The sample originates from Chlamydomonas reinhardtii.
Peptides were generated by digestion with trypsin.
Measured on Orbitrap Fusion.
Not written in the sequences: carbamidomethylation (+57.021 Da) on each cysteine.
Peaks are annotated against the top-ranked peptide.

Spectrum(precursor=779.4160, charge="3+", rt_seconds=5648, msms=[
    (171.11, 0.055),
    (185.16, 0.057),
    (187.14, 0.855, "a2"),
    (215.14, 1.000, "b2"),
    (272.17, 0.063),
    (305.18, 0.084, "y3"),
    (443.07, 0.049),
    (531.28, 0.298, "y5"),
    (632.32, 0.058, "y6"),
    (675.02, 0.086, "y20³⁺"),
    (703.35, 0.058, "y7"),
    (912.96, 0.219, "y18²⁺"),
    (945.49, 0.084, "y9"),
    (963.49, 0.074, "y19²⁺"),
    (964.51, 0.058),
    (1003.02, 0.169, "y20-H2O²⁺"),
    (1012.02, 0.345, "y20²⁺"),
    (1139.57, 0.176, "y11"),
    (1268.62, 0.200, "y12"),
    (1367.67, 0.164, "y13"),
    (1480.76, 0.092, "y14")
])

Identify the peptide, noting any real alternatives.
TLVPTGTSVLVEGHLEATPEGTK
Confidence in the match: very high